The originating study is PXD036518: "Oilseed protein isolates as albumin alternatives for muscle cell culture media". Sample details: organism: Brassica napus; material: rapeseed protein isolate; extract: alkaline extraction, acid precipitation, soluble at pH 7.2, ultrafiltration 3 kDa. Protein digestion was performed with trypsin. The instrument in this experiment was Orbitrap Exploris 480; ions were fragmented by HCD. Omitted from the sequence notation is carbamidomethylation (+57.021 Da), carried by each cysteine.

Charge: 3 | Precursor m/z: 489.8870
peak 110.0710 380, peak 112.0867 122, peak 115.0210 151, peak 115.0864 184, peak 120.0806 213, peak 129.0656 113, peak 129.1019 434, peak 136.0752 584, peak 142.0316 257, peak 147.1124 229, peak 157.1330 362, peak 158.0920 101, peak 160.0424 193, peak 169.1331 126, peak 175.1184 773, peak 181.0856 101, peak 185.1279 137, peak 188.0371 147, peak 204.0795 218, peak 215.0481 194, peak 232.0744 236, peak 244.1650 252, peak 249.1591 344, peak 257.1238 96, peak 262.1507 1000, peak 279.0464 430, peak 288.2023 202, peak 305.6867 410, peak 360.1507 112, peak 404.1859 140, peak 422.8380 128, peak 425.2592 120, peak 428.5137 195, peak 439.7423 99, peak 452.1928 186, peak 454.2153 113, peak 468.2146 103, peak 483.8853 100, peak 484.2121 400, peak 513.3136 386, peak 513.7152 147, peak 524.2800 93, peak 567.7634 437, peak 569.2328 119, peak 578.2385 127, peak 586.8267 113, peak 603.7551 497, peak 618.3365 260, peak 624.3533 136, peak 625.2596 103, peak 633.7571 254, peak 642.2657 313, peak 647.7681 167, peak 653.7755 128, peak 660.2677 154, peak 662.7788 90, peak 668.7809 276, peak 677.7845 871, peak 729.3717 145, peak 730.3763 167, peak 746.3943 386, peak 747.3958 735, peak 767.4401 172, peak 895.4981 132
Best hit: LAQELQNQQDSR with a calcium ion in place of two protons (+37.947 Da) (unlocalised) - 40%; or other - 60%
Neutral mass: 1466.639 Da
Peak labels: 175.1184 is y1, 262.1507 is y2, 578.2385 is y9++, 642.2657 is y10++, 428.5137 is y10+++, 677.7845 is y11++, 452.1928 is y11+++, 185.1279 is b2, 158.0920 is y1-NH3, 360.1507 is y3-NH3, 569.2328 is y9-H2O++, 633.7571 is y10-NH3++, 668.7809 is y11-H2O++, 157.1330 is a2, 483.8853 is prec-H2O+++, 484.2121 is prec-NH3+++, 112.0867 is immonium R-NH3